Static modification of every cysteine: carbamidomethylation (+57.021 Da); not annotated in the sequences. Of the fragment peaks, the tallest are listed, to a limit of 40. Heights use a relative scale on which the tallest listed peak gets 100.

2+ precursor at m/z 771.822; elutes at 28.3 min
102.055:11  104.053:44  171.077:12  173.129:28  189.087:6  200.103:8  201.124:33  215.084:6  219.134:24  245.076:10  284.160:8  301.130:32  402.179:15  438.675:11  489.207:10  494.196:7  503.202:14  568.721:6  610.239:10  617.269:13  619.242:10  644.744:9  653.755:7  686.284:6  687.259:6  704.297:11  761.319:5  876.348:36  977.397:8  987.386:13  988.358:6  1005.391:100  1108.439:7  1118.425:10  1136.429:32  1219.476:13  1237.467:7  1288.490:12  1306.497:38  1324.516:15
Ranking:
1. YHTSQSGDEMTSLS (99%)
Chemical formula: C62H95N17O27S | Calculated mass: 1541.6304 Da | Intensity explained: 88%
Fragment matches:
* 219.134 = y2
* 301.130 = b2
* 402.179 = b3
* 489.207 = b4
* 617.269 = b5
* 704.297 = b6
* 761.319 = b7
* 876.348 = b8
* 438.675 = b8(2+)
* 1005.391 = b9
* 503.202 = b9(2+)
* 1136.429 = b10
* 568.721 = b10(2+)
* 1237.467 = b11
* 619.242 = b11(2+)
* 1324.516 = b12
* 201.124 = y2-18
* 686.284 = b6-18
* 987.386 = b9-18
* 988.358 = b9-17
* 494.196 = b9-18(2+)
* 1118.425 = b10-18
* 1219.476 = b11-18
* 610.239 = b11-18(2+)
* 1306.497 = b12-18
* 653.755 = b12-18(2+)
* 977.397 = a9
* 1108.439 = a10
* 171.077 = internal TS-18
* 189.087 = internal TS
* 245.076 = internal DE
* 102.055 = imm. E
* 104.053 = imm. M

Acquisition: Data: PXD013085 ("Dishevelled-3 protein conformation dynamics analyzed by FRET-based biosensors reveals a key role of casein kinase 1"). Sample: Homo sapiens. The sample: strain: HEK293; material: immunoprecipitated FLAG-DVL3 gel band from cells; genotype: FLAG-DVL3 overexpression; extract: in-gel trypsin/chymotrypsin digest, unenriched; method: nanoLC-MS/MS DDA HCD, 65 min gradient. Protein cleavage by trypsin. Fragmented by HCD.